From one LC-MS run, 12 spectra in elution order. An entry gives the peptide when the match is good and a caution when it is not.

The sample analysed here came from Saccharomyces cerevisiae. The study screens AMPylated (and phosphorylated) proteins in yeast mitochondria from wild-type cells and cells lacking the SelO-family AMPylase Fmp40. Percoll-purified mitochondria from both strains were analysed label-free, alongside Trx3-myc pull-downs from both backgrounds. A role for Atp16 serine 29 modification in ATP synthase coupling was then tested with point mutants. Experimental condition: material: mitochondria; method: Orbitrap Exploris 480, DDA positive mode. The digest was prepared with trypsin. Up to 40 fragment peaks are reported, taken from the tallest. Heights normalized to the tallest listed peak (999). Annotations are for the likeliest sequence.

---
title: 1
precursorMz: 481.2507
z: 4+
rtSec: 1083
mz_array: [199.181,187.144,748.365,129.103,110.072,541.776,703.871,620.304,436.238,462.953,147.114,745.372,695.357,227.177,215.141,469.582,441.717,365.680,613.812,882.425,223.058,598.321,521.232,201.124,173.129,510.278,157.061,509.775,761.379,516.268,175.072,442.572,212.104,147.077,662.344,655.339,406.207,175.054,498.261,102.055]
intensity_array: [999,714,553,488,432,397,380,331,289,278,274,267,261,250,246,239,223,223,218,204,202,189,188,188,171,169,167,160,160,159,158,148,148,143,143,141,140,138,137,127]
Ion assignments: y1 = 147.114; y6 = 745.372; y7 = 882.425; y7++ = 441.717; y9++ = 541.776; y10++ = 598.321; y11++ = 655.339; y12++ = 703.871; y12+++ = 469.582; y13++ = 761.379; b2 = 227.177; b5 = 516.268; y1-H2O = 129.103; y9-CH4SO++ = 509.775; y12-NH3++ = 695.357; b5-H2O = 498.261; a2 = 199.181; int SS-CO = 147.077; int SS-H2O = 157.061; int IS-CO = 173.129; int SS = 175.072; int IT-CO = 187.144; int IS = 201.124; int PN = 212.104; int IT = 215.141; int VHHM(ox) = 521.232; Imm-H = 110.072; y9-CH4SO++ isotope = 510.278
Proposed sequence: IISSDPNITVHHM(ox)SNLK
Probability correct: 99%
Cleavages seen: 9 of 16
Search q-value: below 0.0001
Measured neutral mass: 1920.974 Da

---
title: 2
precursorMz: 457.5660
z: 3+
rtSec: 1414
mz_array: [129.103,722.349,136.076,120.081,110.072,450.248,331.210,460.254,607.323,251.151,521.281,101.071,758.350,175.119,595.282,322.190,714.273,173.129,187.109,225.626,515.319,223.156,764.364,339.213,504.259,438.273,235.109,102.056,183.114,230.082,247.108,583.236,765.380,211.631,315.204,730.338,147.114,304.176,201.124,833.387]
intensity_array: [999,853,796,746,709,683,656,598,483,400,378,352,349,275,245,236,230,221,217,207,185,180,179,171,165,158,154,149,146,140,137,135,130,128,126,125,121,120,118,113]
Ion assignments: none
Proposed sequence: unknown
Measured neutral mass: 1369.676 Da

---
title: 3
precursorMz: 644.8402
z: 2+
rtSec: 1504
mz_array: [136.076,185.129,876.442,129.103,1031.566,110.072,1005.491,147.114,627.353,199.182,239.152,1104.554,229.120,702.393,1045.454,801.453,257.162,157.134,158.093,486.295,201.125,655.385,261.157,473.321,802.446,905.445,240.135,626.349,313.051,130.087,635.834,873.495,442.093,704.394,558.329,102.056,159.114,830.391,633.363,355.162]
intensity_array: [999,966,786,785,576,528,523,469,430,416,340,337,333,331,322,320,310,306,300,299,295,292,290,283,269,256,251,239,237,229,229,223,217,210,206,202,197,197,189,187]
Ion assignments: y1 = 147.114; y2 = 261.157; y9 = 1104.554; b2 = 185.129; b7 = 802.446; y1-H2O = 129.103; y1-NH3 = 130.087; a2 = 157.134; precursor-H2O++ = 635.834; Imm-E = 102.056
Proposed sequence: LAELFDLPENK
Probability correct: 50%
Other possibilities: anything else - 50%
Measured neutral mass: 1287.666 Da

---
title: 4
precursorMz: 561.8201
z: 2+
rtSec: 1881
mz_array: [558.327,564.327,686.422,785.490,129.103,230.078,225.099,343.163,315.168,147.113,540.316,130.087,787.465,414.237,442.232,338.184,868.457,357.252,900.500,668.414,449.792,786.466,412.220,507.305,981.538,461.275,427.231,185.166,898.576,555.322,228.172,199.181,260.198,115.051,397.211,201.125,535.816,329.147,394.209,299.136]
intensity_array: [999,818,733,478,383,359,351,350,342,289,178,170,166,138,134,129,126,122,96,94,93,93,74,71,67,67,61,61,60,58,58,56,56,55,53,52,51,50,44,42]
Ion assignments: y1 = 147.113; y2 = 260.198; y1-H2O = 129.103; y1-NH3 = 130.087
Proposed sequence: KRLSGSM(ox)SLK
Probability correct: 60%
Other possibilities: anything else - 40%
Measured neutral mass: 1121.626 Da

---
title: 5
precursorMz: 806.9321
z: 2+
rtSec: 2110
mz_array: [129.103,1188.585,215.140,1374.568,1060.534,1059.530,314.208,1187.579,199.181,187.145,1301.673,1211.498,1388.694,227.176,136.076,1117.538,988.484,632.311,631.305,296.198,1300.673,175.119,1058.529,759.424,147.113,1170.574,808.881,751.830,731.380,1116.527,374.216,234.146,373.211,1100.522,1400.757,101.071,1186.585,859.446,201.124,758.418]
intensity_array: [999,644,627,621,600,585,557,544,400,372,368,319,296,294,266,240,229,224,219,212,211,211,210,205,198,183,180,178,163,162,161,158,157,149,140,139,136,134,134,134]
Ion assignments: none
Proposed sequence: not identified
Measured neutral mass: 1611.850 Da

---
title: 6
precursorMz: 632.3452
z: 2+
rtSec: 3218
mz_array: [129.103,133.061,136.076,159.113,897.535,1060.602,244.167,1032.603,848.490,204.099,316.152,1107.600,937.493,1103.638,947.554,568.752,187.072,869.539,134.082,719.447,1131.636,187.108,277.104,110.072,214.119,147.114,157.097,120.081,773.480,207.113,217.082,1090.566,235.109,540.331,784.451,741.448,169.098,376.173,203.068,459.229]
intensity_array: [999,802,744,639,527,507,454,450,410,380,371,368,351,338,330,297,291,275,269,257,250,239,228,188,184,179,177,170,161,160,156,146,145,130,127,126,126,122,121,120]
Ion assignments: none
Proposed sequence: none found
Measured neutral mass: 1262.676 Da

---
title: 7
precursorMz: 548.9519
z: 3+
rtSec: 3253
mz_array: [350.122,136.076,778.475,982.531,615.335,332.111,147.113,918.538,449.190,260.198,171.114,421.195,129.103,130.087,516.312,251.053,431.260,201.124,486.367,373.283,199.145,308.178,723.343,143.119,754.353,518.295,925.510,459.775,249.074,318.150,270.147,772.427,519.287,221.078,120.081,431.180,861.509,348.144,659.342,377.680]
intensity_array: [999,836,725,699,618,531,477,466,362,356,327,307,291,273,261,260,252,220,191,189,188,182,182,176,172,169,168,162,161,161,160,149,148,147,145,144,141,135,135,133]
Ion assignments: none
Proposed sequence: not identified
Measured neutral mass: 1643.834 Da

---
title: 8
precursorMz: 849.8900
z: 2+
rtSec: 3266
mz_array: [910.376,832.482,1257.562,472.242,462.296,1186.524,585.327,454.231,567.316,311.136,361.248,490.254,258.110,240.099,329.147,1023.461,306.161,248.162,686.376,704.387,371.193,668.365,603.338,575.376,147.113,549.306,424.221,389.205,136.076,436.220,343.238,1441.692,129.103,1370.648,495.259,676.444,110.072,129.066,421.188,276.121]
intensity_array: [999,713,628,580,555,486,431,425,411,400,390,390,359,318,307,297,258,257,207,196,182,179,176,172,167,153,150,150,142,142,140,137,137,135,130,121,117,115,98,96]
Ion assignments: none
Proposed sequence: none found
Measured neutral mass: 1697.765 Da

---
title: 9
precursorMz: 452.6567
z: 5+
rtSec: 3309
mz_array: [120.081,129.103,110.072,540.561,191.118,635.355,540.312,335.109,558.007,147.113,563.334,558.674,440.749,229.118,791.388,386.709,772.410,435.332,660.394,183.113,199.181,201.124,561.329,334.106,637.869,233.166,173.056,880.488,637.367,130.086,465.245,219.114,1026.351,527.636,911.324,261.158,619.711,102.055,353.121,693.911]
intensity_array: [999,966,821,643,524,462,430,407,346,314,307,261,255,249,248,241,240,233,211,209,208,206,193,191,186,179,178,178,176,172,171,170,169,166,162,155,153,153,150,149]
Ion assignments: y1 = 147.113; y2 = 261.158; y4 = 465.245; y6 = 635.355; y7 = 772.410; y7++ = 386.709; y15+++ = 558.007; y17+++ = 619.711; y1-H2O = 129.103; y1-NH3 = 130.086; Imm-E = 102.055; Imm-H = 110.072; Imm-F = 120.081
Proposed sequence: TGDEGKPRPPIIILHGLFGNK
Probability correct: 90%
Cleavages seen: 7 of 20
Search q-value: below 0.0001
Measured neutral mass: 2258.247 Da

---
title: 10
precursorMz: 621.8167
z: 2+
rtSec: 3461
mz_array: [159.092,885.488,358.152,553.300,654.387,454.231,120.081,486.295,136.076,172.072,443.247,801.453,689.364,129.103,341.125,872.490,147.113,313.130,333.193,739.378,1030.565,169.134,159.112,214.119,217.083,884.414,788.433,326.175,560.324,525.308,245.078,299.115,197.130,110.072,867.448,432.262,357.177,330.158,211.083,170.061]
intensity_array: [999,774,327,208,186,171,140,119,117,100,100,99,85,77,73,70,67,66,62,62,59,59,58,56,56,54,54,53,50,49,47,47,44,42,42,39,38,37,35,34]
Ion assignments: none
Proposed sequence: no reliable match
Measured neutral mass: 1241.619 Da

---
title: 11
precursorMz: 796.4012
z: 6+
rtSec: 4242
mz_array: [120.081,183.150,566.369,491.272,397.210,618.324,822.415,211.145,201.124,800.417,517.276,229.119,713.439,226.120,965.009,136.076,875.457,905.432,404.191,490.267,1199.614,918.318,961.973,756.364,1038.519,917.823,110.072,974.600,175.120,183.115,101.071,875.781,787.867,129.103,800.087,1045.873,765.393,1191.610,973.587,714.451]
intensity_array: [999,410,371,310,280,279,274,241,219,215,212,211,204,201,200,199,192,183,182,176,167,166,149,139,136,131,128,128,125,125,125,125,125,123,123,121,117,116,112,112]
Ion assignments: none
Proposed sequence: no reliable match
Measured neutral mass: 4772.364 Da

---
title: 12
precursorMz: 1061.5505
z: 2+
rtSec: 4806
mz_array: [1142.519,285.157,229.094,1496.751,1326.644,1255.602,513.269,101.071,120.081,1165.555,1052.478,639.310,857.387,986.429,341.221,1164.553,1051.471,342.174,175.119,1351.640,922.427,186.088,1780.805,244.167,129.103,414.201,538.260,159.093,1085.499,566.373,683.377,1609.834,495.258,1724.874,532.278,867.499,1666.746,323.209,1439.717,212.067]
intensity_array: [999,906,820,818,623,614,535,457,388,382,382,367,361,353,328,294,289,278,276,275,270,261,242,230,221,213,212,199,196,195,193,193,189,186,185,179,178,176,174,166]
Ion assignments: y4 = 538.260; y5 = 639.310; y7 = 857.387; y8 = 986.429; y9 = 1085.499; y10 = 1142.519; y11 = 1255.602; y12 = 1326.644; y13 = 1439.717; y14 = 1496.751; y15 = 1609.834; y16 = 1724.874; b3 = 285.157; b5 = 513.269; b7 = 683.377; b9 = 867.499; b5-H2O = 495.258; a2 = 129.103; int GQ = 186.088; int ALGV = 341.221; int GQID = 414.201; Imm-Q = 101.071
Proposed sequence: VGQIDIGLALGVESMTNNYK
Probability correct: 99%
Cleavages seen: 13 of 19
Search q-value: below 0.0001
Measured neutral mass: 2121.086 Da
Probable second peptide in the scan: NNINSNNWLENFEELDR/2 at m/z 1060.99, with y1 = 175.119; b2 = 229.094; y4 = 532.278; y7 = 922.427; y8 = 1051.471; y9 = 1164.553